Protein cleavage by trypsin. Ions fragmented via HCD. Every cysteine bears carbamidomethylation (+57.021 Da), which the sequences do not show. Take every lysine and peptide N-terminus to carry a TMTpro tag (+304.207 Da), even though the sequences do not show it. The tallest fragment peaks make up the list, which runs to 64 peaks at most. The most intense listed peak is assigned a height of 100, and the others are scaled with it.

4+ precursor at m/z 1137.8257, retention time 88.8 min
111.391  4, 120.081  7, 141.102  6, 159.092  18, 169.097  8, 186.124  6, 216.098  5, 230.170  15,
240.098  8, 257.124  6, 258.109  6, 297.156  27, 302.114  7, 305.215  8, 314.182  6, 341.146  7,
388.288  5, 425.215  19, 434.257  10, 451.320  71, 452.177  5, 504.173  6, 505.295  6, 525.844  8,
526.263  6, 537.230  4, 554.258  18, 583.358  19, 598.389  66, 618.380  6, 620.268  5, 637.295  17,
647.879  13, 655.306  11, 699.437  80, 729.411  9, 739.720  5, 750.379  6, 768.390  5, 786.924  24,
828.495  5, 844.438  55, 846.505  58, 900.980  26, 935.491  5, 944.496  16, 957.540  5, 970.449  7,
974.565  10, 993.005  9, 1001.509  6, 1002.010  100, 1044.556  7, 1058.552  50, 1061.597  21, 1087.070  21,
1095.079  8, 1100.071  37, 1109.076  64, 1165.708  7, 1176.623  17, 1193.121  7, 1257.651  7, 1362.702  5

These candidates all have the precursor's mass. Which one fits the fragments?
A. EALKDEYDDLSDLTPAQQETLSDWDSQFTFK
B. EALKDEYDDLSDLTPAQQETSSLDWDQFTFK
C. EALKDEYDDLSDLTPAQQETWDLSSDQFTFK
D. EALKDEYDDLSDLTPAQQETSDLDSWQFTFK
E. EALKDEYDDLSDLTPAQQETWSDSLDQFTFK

Which one? A, EALKDEYDDLSDLTPAQQETLSDWDSQFTFK. Ion types: b and y; matched: 24 for A, 21 for B, 22 for C, 22 for D and 21 for E.

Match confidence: 99%
Assignments:
ion	m/z
b12++	1002.010
y3	699.437
y1	451.320
y2	598.389
b14++	1109.076
y4	846.505
b9++	844.438
b13++	1058.552
b14-H2O++	1100.071
int(PAQ)	297.156
b10++	900.980
b8++	786.924
y6	1061.597
int(PAQQ)	425.215
b5++	583.358
int(PAQQE)	554.258
W immonium	159.092
y7	1176.623
b11++	944.496
b6++	647.879
int(PAQQET)	655.306
b1	434.257
y5	974.565
b7++	729.411
b12-H2O++	993.005
int(QE-H2O)	240.098
b4++	525.844
intact tag	305.215
int(PA)	169.097
int(DW)	302.114
b5	1165.708
b16++	1193.121
F immonium	120.081
b3	618.380
int(PA-CO)	141.102
b2	505.295
int(SDWD)	504.173
int(QQ)	257.124
int(QE)	258.109
y8	1362.702
y5-NH3	957.540
int(SQ)	216.098
y4-H2O	828.495
b11-H2O++	935.491